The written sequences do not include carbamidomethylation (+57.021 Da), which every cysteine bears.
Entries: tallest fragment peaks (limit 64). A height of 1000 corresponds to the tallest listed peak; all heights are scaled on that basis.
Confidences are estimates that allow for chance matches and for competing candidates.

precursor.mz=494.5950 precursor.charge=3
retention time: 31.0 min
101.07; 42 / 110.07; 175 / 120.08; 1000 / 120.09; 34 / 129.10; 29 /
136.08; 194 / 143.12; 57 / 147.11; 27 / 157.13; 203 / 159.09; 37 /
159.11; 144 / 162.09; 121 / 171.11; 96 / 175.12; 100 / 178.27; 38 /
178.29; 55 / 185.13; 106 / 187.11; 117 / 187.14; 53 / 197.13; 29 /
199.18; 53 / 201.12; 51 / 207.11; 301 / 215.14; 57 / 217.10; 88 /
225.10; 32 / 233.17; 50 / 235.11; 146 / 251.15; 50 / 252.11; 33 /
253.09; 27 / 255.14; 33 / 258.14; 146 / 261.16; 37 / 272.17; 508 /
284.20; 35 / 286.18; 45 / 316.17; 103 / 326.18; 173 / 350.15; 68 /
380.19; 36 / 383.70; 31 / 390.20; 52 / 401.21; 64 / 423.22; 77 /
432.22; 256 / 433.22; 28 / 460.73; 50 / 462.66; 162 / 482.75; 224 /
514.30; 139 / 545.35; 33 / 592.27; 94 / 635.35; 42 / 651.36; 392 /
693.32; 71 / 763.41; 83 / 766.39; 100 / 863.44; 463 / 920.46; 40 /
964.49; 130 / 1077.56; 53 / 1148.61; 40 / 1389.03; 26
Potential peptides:
1. FSVAITPDHLEPR (almost certain, 99%)
Modifications: none
Error: -2.9 ppm
Backbone bonds with an ion: 11 of 12
Protein: Collagen alpha-1(VI) chain (COL6A1, P12109)
Residues: 187-199
Neutral mass: 1480.763 Da
Termini: one end was not made by the enzyme
Order taken from the database: F1-S2
Interpreted peaks: y1 (175.12), y2 (272.17), y3 (401.21), y4 (514.30), y5 (651.36), y5^2 (326.18), y6 (766.39), y6^2 (383.70), y7 (863.44), y7^2 (432.22), y8 (964.49), y8^2 (482.75), y9 (1077.56), y10 (1148.61), b2 (235.11), y2-NH3 (255.14), y7-H2O^2 (423.22), b2-H2O (217.10), b3-H2O (316.17), a2 (207.11), internal-VA-CO (143.12), internal-AI-CO (157.13), internal-SV-CO (159.11), internal-VA (171.11), internal-AI (185.13), internal-SV (187.11), internal-IT-CO (187.14), internal-IT-H2O (197.13), internal-IT (215.14), internal-DH-CO (225.10), internal-HL (251.15), internal-DH (253.09), internal-SVA (258.14), internal-VAI (284.20), internal-AIT (286.18), internal-PDH (350.15), internal-HLE (380.19), internal-PDHLE (592.27), Imm-H (110.07), Imm-F (120.08)

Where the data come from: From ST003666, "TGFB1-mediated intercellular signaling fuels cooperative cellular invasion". Sample source (organism): Homo sapiens. Sample conditions: material: conditioned medium; strain: follower subpopulation. The protease here was trypsin. Tandem mass spectra were obtained on Thermo Orbitrap Fusion Lumos Tribrid by means of HCD fragmentation.